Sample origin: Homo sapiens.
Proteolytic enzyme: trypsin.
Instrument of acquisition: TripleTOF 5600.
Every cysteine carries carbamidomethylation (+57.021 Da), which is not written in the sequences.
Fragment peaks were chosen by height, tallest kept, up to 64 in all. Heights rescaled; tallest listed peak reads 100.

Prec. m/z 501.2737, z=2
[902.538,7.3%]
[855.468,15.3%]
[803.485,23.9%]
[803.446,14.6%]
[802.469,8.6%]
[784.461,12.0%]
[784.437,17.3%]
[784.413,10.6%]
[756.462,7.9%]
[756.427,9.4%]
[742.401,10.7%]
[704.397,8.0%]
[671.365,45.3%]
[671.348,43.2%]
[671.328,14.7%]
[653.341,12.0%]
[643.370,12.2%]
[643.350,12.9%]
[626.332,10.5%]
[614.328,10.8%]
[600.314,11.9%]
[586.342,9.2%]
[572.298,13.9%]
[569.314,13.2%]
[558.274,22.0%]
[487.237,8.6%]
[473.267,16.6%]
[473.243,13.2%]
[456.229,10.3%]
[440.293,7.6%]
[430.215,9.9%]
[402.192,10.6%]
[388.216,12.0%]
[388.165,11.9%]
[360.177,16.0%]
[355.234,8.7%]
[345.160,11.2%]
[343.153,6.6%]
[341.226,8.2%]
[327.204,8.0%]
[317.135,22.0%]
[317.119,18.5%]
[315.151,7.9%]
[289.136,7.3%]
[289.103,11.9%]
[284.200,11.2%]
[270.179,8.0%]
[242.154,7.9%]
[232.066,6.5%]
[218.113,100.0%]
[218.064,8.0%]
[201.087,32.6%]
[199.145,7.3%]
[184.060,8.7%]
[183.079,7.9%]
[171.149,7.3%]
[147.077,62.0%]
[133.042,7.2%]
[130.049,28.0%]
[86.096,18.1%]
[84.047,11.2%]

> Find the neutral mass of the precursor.
Take the m/z, subtract 1.00728, multiply what remains by 2, and you get 1000.533 Da.

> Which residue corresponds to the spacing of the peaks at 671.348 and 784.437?
The spacing of 113.089 matches leucine or isoleucine (L/I), whose residue mass is 113.084.

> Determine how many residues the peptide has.
10 residues long.

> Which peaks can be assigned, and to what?
y_1 (147.077), y_2 (218.113), y_4 (388.216), b_3 (345.160), b_6 (614.328), b_7 (671.348), b_8 (784.437), b_9 (855.468), y_1-17 (130.049), y_2-17 (201.087), b_7-18 (653.341), int GVI (270.179), int IGIA (355.234), int ACGV (388.165), Imm-L/I (86.096), Imm-C(cam) (133.042)

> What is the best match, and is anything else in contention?
LACGVIGIAQ
Estimated confidence: 0.99
Alternatives: -

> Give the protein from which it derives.
Superoxide dismutase [Cu-Zn] (SOD1, P00441), residues 145 to 154.

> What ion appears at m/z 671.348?
The peak at m/z 671.348 is b_7: the first 7 residues (LACGVIG), charge 1+.